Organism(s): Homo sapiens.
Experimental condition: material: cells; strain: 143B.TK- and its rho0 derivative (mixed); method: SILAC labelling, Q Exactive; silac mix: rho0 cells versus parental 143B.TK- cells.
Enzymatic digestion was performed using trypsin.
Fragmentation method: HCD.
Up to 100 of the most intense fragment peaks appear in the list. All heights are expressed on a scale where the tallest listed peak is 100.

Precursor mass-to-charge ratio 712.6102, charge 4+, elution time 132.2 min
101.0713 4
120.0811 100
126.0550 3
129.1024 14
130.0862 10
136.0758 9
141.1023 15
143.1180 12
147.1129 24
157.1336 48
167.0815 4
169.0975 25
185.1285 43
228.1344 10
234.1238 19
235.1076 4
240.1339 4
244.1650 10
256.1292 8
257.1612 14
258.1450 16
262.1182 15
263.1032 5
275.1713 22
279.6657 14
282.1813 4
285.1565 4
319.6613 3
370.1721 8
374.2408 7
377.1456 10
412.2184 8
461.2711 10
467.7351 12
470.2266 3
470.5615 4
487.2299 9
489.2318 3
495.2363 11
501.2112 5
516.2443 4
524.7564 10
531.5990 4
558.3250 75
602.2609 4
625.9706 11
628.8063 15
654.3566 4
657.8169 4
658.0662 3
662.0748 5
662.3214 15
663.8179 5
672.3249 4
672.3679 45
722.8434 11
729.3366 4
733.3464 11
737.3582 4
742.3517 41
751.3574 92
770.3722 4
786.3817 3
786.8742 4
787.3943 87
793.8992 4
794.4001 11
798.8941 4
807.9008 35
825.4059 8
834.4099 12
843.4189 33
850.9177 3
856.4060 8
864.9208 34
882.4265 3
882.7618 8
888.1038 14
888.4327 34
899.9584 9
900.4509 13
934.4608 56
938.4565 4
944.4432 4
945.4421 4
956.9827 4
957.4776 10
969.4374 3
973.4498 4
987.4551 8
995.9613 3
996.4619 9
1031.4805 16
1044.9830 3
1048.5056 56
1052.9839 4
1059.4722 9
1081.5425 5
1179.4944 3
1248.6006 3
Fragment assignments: 101.0713 immonium Q, 120.0811 immonium F, 129.1024 y1-18, 130.0862 y1-17, 141.1023 internal AP-28, 147.1129 y1, 157.1336 a2, 169.0975 internal AP, 185.1285 b2, 228.1344 internal IN, 234.1238 internal NF-28, 235.1076 internal FD-28, 240.1339 internal APA, 256.1292 internal PAS, 257.1612 y2-18, 258.1450 y2-17, 262.1182 internal NF, 263.1032 internal FD, 275.1713 y2, 279.6657 y5^2, 282.1813 b3, 285.1565 internal GIN, 370.1721 internal PASN, 374.2408 y3, 377.1456 internal NFD, 412.2184 internal PSVQ, 461.2711 y4, 467.7351 y8^2, 501.2112 internal PASNM, 516.2443 y9-17^2, 524.7564 y9^2, 558.3250 y5, 602.2609 internal PASNMT, 654.3566 y6-18, 672.3679 y6, 770.3722 y7-17, 786.3817 b8, 787.3943 y7, 834.4099 b17-18^2, 843.4189 b17^2, 888.1038 y25^3, 888.4327 y25^3 iso1, 899.9584 b18^2, 934.4608 y8, 956.9827 b19^2, 957.4776 b19^2 iso1, 1031.4805 y9-17, 1048.5056 y9, 1081.5425 y20^2
Peptide: LAPASNMTSQRPVSSTGINFDNPSVQK isolated at M+1
Probability correct: 0.90
Other possibilities: nothing close
Elemental formula: C120H196N36O42S; Monoisotopic mass: 2845.4029 Da; Backbone bonds with an ion: 14 of 26; Source protein: Nuclear receptor coactivator 5 (NCOA5, Q9HCD5); Residues: 516-542; Organism: Homo sapiens; Measured neutral mass: 2846.412 Da (M+1 peak)